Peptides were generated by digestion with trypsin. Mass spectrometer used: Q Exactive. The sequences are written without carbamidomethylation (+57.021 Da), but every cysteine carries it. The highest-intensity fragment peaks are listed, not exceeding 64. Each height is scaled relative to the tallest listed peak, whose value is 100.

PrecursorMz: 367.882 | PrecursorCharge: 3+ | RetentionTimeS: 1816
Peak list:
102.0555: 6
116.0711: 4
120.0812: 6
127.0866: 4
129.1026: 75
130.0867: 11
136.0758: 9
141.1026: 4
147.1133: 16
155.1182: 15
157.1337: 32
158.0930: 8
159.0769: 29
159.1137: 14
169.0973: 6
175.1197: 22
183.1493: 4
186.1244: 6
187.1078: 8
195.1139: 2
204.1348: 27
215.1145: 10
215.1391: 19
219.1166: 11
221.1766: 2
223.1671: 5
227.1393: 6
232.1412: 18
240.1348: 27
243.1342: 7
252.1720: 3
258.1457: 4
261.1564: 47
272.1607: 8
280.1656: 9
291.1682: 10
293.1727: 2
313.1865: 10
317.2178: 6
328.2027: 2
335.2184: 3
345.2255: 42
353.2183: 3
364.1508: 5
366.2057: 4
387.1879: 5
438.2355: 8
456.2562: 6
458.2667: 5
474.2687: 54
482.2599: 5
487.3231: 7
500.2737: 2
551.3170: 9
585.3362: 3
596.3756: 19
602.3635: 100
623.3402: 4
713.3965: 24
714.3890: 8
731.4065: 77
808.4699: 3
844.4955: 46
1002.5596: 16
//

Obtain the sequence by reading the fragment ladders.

The precursor's neutral mass is 1100.624 Da, given m/z 367.882 and charge 3+.

y ions in order from the C-terminus, measured from water plus a proton (19.018):
y1 175.1197: +156.1019 = R
y2 232.1412: +57.0215 = G
y3 345.2255: +113.0843 = L/I
y4 474.2687: +129.0432 = E
y5 602.3635: +128.0948 = K
y6 731.4065: +129.0430 = E
y7 844.4955: +113.0890 = L/I
y9 1002.5596: +158.0641 = a gap consistent with A + S, or G + T
Subtracting the last y ion from MH+: 99.07 = V

b series, reading in from the N-terminus, initial value a proton (1.007):
b2 187.1078: +186.1005 = a gap consistent with S + V
b3 258.1457: +71.0379 = A
b5 500.2737: +242.1280 = a gap consistent with E + L/I, or K + N

The complement of y 1002.5596 lies 87.03 from b 187.1078: S

The peptide in the match is VSALEKEIGR, at 1100.619 Da by calculation. Telling L from I takes more than these masses.

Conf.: secure
Annotated peaks: 102.0555: imm E, 158.0930: y1-NH3, 159.0769: internal SA, 159.1137: a2, 169.0973: b2-H2O, 175.1197: y1, 187.1078: b2, 215.1145: y2-NH3, 215.1391: internal LE-CO, 232.1412: y2, 240.1348: b3-H2O, 243.1342: internal LE, 258.1457: b3, 272.1607: internal SAL, 293.1727: y5-NH3^2+, 328.2027: y3-NH3, 345.2255: y3, 353.2183: b4-H2O, 366.2057: y6^2+, 387.1879: internal EKE, 456.2562: y4-H2O, 458.2667: y8^2+, 474.2687: y4, 482.2599: b5-H2O, 500.2737: b5, 551.3170: p^2+, 585.3362: y5-NH3, 602.3635: y5, 713.3965: y6-H2O, 731.4065: y6, 844.4955: y7, 1002.5596: y9